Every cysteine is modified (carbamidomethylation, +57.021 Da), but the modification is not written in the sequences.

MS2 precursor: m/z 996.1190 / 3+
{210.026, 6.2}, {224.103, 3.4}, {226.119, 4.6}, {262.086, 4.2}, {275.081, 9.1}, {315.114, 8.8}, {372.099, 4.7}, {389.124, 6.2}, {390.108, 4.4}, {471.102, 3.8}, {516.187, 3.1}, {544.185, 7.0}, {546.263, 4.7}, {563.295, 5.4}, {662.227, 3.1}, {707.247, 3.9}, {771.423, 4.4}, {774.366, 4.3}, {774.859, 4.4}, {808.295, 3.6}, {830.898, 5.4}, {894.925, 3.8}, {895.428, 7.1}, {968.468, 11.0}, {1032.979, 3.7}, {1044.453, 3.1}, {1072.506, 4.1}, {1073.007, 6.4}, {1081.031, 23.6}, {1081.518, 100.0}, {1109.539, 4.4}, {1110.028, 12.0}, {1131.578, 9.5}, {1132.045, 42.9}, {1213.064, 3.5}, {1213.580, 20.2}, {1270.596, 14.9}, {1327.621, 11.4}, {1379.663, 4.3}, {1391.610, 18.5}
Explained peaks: 1081.518: y17 2+, 1132.045: y18 2+, 1213.580: y19 2+, 1391.610: y11, 1270.596: y20 2+, 1327.621: y21 2+, 968.468: y15 2+, 275.081: CN internal, 315.114: b3-H2O, 895.428: y14 2+ isotope, 544.185: b5-NH3, 1073.007: y17-NH3 2+, 389.124: CNN internal, 563.295: y4, 830.898: y13 2+, 546.263: y4-NH3, 226.119: PQ internal, 771.423: PQ(+0.98)FQLR internal, 774.366: y12 2+, 262.086: TC internal, 1072.506: y17-H2O 2+, 707.247: b6-NH3, 894.925: y14 2+, 1032.979: y16 2+, 808.295: b7-NH3, 1044.453: y8
Peptide matches:
1. ATCNNYTPQ(+0.98)FQLRPSYSSCFPQYR, probability 85%
2. ATCNNYTPQFQ(+0.98)LRPSYSSCFPQYR, probability 15%
Same sequence; the site is what is uncertain.
Modifications: deamidation on Q9
Theoretical neutral mass: 2985.3174 Da
Error: +5.9 ppm
Matched intensity: 78%
Bond coverage: 13 of 23
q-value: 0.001
Measured neutral mass: 2985.335 Da

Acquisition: Protein digestion was performed with trypsin. Source instrument: Q Exactive.